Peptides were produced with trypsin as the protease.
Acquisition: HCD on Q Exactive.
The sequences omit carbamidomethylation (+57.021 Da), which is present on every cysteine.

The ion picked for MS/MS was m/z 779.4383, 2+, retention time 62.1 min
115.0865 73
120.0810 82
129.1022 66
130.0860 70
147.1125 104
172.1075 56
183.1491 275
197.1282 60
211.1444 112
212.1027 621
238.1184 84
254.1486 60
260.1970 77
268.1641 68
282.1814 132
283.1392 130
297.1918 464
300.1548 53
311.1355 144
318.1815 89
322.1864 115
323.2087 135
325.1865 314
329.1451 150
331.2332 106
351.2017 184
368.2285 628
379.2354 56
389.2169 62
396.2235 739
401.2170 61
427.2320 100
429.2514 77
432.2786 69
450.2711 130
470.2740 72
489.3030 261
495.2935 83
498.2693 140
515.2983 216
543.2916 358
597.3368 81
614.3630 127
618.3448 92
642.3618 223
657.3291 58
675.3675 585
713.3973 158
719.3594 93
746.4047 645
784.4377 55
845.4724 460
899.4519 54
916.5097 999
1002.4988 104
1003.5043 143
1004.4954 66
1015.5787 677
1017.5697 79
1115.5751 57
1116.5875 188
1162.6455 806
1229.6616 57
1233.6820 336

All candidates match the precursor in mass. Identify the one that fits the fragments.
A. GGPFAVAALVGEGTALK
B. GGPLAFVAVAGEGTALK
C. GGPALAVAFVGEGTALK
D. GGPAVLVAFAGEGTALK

Answer: B

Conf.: 99%
Annotation:
* 147.1125 = y1 +K
* 260.1970 = y2 +L
* 331.2332 = y3 +A
* 432.2786 = y4 +T
* 489.3030 = y5 +G
* 618.3448 = y6 +E
* 675.3675 = y7 +G
* 746.4047 = y8 +A
* 845.4724 = y9 +V
* 916.5097 = y10 +A
* 1015.5787 = y11 +V
* 1162.6455 = y12 +F
* 1233.6820 = y13 +A
* 212.1027 = b3 +GGP
* 325.1865 = b4 +L
* 396.2235 = b5 +A
* 543.2916 = b6 +F
* 642.3618 = b7 +V
* 713.3973 = b8 +A
* 129.1022 = y1-H2O
* 130.0860 = y1-NH3
* 297.1918 = a4
* 368.2285 = a5
* 515.2983 = a6
* 614.3630 = a7
* 183.1491 = int. PL-CO
* 211.1444 = int. PL
* 268.1641 = int. GPL
* 282.1814 = int. PLA
* 318.1815 = int. AFV
* 389.2169 = int. AFVA
* 429.2514 = int. PLAF
* 120.0810 = imm. F